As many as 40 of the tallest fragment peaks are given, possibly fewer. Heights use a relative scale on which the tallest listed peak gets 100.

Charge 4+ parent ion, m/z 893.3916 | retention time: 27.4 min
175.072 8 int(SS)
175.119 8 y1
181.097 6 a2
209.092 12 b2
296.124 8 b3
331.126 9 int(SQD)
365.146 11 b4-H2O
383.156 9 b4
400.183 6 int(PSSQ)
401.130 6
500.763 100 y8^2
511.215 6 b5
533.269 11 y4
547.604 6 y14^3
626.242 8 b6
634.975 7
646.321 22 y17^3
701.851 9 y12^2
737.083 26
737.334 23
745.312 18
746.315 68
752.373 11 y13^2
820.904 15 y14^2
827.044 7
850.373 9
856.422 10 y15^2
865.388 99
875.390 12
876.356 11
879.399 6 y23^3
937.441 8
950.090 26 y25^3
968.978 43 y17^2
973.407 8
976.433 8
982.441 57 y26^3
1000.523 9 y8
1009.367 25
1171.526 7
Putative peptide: (-17.03)-QPSSQDPPDASHC(+57.02)EDPQAHTVTSDPVRDTQER
Certainty: probable
Close rivals: -
Formula: C144H220N46O59S; Monoisotopic mass: 3569.5349 Da; Matched intensity: 55%; From protein: A-kinase anchor protein 13 (AKAP13, Q12802); Protein positions: 697-728; Neutral mass: 3569.537 Da

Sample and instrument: The sample under study is from Homo sapiens. Sample details: clinical group: histologically normal; time: adult; material: CD4+ T cells; extract: basic reversed-phase peptide fractionation; method: basic reversed-phase fractionation, LTQ Orbitrap Elite; fraction: 06. For digestion, trypsin was used. The technique used to fragment the peptides was HCD.